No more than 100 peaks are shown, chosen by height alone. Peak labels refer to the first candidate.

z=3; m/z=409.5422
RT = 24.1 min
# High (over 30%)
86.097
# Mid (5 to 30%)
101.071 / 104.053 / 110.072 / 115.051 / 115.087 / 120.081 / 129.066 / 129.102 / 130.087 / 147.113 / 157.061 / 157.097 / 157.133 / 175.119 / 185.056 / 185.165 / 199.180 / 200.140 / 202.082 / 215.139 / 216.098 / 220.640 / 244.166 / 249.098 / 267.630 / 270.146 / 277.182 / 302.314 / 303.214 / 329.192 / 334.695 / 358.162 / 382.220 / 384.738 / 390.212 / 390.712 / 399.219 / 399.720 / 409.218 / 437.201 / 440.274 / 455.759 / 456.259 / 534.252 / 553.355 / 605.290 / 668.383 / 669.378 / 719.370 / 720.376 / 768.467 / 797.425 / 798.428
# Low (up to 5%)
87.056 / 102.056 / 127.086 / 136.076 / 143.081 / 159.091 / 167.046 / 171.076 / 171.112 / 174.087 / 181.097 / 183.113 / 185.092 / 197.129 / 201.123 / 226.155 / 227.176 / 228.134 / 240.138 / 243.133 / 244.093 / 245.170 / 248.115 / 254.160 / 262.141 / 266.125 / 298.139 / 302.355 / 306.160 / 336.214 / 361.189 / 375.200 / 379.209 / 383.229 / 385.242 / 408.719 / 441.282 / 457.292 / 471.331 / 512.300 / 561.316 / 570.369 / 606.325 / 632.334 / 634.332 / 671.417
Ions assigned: 175.119 y1 +R, 306.160 y2 +M, 437.201 y3 +M, 534.252 y4 +P, 267.630 y4^2, 266.125 b2 +QH, 379.209 b3 +I, 248.115 b2-H2O, 249.098 b2-NH3, 101.071 a1, 86.097 immonium L/I, 87.056 immonium N, 104.053 immonium M, 110.072 immonium H
Interpretation: QHIINSPMMR (prob. 99%)
PTMs: none; Elemental formula: C51H87N17O14S2; Calculated mass: 1225.6060 Da; Error: -1.0 ppm; Bonds covered: 6 of 9
Probable second peptide in the scan: SNILEDIHKR (3+), giving 202.082 b2, 303.214 y2, 440.274 y3, 553.355 y4, 668.383 y5, 797.425 y6

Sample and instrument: In terms of species, the sample is from Giardia duodenalis assemblage B. Sample details: strain: WBC6; material: trophozoites; genotype: wild type (untransfected); medium: modified TYI-S-33. Proteins were subjected to digestion with trypsin. Spectra were recorded on Q Exactive HF using HCD fragmentation.